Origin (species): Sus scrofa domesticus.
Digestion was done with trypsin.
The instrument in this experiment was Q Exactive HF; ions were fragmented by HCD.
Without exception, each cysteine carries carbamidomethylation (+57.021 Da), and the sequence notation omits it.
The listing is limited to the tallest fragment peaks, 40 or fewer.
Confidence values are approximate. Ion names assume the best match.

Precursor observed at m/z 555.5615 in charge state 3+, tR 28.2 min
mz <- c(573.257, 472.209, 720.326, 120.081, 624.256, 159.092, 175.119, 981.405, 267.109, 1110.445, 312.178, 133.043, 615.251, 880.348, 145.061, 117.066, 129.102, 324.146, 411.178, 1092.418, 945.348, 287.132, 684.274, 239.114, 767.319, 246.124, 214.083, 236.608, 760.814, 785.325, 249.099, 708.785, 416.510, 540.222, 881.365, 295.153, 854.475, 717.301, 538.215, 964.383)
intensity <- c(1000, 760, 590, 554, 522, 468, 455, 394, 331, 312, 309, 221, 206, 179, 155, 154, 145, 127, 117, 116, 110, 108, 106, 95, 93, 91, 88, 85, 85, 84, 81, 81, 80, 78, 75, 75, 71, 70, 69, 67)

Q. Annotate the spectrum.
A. 175.119 is y1 +R, 312.178 is y2 +H, 472.209 is y3 +C, 236.608 is y3^2, 573.257 is y4 +T, 287.132 is y4^2, 720.326 is y5 +F, 880.348 is y6 +C, 981.405 is y7 +T, 1110.445 is y8 +E, 624.256 is y9^2 +H, 717.301 is y10^2 +W, 760.814 is y11^2 +S, 145.061 is b2 +GS, 684.274 is b6, 785.325 is b7 +T, 945.348 is b8 +C, 1092.418 is b9 +F, 295.153 is y2-17, 964.383 is y7-17, 615.251 is y9-18^2, 708.785 is y10-17^2, 214.083 is b3-18, 767.319 is b7-18, 117.066 is a2, 239.114 is int(HE-28), 249.099 is int(HE-18), 267.109 is int(HE), 324.146 is int(WH), 411.178 is int(SWH), 540.222 is int(SWHE), 120.081 is imm. F, 133.043 is imm. C(cam), 159.092 is imm. W

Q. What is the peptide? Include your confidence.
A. GSSWHETCFTCHR, probability 99%

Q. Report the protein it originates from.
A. Four and a half LIM domains 2 (A0A8D0JZQ8), residues 173 to 185 (shared; other genes: 8).

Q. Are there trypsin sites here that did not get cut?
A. None were missed.